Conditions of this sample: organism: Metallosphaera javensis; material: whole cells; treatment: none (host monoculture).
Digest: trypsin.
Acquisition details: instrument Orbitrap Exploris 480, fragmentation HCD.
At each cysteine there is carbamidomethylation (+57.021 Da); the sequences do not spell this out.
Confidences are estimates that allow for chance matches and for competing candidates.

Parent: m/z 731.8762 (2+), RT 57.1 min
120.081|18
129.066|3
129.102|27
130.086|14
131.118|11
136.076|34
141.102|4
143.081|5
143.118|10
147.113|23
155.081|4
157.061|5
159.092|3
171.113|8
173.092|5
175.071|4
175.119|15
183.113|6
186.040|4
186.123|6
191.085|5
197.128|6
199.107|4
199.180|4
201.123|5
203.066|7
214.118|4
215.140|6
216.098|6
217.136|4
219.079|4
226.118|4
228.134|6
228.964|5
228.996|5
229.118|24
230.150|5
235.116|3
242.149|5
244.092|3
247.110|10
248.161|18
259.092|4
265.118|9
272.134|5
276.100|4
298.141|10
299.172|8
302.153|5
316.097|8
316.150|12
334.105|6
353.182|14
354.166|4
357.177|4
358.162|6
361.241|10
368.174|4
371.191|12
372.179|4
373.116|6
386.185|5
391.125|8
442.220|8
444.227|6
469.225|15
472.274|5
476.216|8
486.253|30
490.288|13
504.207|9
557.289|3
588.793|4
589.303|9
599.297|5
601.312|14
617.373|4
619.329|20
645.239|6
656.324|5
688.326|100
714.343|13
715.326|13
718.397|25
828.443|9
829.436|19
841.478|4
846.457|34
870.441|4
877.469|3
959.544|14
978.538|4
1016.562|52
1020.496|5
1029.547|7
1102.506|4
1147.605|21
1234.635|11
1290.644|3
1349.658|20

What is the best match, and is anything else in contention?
{"LDSMGIQVEQ(+0.98)LTK": "99%"}

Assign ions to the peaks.
147.11 is y1, 248.16 is y2, 361.24 is y3, 490.29 is y4, 619.33 is y5, 718.40 is y6, 846.46 is y7, 959.54 is y8, 1016.56 is y9, 1147.61 is y10, 1234.64 is y11, 1349.66 is y12, 229.12 is b2, 316.15 is b3, 504.21 is b5, 1102.51 is b10, 129.10 is y1-H2O, 130.09 is y1-NH3, 230.15 is y2-H2O, 472.27 is y4-H2O, 601.31 is y5-H2O, 828.44 is y7-H2O, 829.44 is y7-NH3, 298.14 is b3-H2O, 201.12 is a2, 476.22 is a5, 276.10 is int(SMG), 299.17 is int(GIQ), 302.15 is int(MGI), 316.10 is int(DSM-H2O), 334.11 is int(DSM), 354.17 is int(EQ(+0.98)L-H2O), 357.18 is int(QVE), 358.16 is int(VEQ(+0.98)), 372.18 is int(EQ(+0.98)L), 391.13 is int(DSMG)

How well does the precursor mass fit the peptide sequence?
Theoretical m/z = 731.8765, thus error = -0.4 ppm.

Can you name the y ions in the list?
y1, y2, y3, y4, y5, y6, y7, y8, y9, y10, y11 and y12.